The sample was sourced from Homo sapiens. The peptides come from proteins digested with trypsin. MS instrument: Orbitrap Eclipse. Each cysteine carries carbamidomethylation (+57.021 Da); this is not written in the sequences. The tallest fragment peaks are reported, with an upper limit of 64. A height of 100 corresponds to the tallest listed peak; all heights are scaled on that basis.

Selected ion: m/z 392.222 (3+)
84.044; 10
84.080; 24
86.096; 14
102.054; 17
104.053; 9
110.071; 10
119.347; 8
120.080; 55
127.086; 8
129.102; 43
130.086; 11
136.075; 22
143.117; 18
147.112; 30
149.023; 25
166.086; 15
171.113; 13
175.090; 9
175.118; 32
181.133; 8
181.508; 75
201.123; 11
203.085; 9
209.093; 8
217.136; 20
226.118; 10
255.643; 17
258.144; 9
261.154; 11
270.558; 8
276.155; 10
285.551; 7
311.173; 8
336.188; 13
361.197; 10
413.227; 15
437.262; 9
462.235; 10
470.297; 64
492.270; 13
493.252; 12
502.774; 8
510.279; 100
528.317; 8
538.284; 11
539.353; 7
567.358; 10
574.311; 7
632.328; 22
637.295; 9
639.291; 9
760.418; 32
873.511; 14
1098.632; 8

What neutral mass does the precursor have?
That works out to 1173.644 Da: (m/z − 1.00728) × 3.

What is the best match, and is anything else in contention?
VAMIKENLEK (99%)

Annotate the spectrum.
- 147.11: y1
- 276.16: y2
- 632.33: y5
- 760.42: y6
- 873.51: y7
- 437.26: y7(2+)
- 502.77: y8(2+)
- 538.28: y9(2+)
- 171.11: b2
- 129.10: y1-18
- 130.09: y1-17
- 258.14: y2-18
- 143.12: a2
- 84.04: immonium E-18
- 84.08: immonium K-17
- 86.10: immonium L/I
- 102.05: immonium E
- 104.05: immonium M

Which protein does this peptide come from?
Leucine--tRNA ligase, cytoplasmic (LARS1, Q9P2J5), residues 993 to 1002.